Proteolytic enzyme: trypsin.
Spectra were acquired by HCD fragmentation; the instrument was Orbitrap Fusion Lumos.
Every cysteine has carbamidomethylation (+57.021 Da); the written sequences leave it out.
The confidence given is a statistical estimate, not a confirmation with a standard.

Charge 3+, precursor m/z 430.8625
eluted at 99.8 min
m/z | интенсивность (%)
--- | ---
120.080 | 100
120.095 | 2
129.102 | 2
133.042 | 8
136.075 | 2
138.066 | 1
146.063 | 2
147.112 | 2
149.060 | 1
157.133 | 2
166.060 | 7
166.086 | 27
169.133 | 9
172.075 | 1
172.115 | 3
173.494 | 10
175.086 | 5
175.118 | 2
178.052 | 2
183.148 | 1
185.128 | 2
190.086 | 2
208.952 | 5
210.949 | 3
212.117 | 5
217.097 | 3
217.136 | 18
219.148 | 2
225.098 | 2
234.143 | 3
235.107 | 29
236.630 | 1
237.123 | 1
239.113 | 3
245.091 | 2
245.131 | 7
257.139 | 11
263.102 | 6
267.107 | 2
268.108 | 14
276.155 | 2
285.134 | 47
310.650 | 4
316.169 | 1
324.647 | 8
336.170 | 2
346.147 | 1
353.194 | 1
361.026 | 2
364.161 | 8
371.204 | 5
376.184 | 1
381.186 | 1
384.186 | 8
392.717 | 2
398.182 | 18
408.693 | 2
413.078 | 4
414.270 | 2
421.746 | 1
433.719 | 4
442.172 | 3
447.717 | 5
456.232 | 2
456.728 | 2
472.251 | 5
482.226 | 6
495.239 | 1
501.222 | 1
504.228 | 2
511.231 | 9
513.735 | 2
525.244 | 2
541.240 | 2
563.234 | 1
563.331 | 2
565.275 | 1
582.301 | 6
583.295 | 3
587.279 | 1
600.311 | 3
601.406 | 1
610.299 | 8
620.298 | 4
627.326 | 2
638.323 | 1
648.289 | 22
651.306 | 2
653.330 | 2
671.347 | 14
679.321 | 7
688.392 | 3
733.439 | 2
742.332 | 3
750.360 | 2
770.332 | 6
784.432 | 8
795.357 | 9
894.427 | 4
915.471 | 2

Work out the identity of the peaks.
[(166.086, "y1+"), (237.123, "y2+"), (285.134, "b2+"), (511.231, "b4+"), (648.289, "b5+"), (324.647, "b5++"), (795.357, "b6+"), (398.182, "b6++"), (894.427, "b7+"), (447.717, "b7++"), (257.139, "a2+"), (620.298, "a5+"), (239.113, "int EH-CO"), (267.107, "int EH"), (364.161, "int HPE"), (501.222, "int HPEH"), (610.299, "int PEHFV"), (770.332, "int PEHFVC"), (120.080, "imm(F)"), (133.042, "imm(C(cam))")]

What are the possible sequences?
FHPEHFVCAF, 99%

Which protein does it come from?
Leupaxin (Lpxn, Q99N69), residues 348 to 357; number of other genes with the same peptide: 1.